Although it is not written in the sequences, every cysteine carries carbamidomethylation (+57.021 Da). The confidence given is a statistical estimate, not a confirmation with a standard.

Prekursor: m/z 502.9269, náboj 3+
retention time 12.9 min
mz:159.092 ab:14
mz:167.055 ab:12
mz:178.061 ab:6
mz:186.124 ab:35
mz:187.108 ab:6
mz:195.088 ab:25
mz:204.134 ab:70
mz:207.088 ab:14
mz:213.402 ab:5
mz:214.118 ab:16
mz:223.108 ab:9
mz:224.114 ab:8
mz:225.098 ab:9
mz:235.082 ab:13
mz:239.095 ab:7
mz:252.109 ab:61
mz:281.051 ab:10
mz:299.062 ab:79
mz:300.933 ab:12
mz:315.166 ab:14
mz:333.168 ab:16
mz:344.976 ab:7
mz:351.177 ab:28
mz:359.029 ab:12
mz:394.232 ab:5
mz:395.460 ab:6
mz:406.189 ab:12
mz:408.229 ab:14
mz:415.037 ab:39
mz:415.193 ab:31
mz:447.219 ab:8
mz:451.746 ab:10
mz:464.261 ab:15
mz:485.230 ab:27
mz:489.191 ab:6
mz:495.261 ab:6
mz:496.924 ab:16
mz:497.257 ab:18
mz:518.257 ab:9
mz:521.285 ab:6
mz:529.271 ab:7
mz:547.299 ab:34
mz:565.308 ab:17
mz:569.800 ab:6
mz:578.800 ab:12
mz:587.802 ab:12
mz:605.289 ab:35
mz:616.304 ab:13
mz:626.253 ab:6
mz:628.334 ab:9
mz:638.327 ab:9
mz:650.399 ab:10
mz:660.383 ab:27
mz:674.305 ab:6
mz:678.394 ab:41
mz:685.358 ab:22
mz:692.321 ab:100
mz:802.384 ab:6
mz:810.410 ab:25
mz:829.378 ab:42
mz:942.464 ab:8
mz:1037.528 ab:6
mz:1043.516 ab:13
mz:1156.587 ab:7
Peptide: HNVLTLHSSANEGK
Estimated confidence: 0.99
Monoisotopic mass: 1505.7587 Da
Explained intensity: 70%
Cleavages seen: 12 of 13
Peak identities:
| m/z | ion |
|---|---|
| 204.134 | y2 |
| 447.219 | y4 |
| 224.114 | y4(2+) |
| 518.257 | y5 |
| 605.289 | y6 |
| 692.321 | y7 |
| 829.378 | y8 |
| 415.193 | y8(2+) |
| 942.464 | y9 |
| 1043.516 | y10 |
| 1156.587 | y11 |
| 578.800 | y11(2+) |
| 628.334 | y12(2+) |
| 685.358 | y13(2+) |
| 252.109 | b2 |
| 351.177 | b3 |
| 464.261 | b4 |
| 565.308 | b5 |
| 678.394 | b6 |
| 408.229 | b7(2+) |
| 451.746 | b8(2+) |
| 495.261 | b9(2+) |
| 587.802 | b11(2+) |
| 186.124 | y2-H2O |
| 187.108 | y2-NH3 |
| 315.166 | y3-H2O |
| 674.305 | y7-H2O |
| 406.189 | y8-H2O(2+) |
| 569.800 | y11-H2O(2+) |
| 235.082 | b2-NH3 |
| 333.168 | b3-H2O |
| 547.299 | b5-H2O |
| 660.383 | b6-H2O |
| 650.399 | a6 |
| 496.924 | prec-H2O(3+) |
| 207.088 | int HS-H2O |
| 214.118 | int NV |
| 225.098 | int HS |
| 497.257 | prec-H2O(3+)+i |

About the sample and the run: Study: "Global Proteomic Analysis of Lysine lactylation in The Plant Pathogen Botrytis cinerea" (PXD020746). Recorded for this sample: organism: Botrytis cinerea; strain: B05.10; material: mycelium; genotype: wild type; medium: YEPD; extract: anti-lactyllysine enriched tryptic peptides. The proteins had been digested by trypsin. Fragmentation by HCD; spectra measured on Q Exactive HF.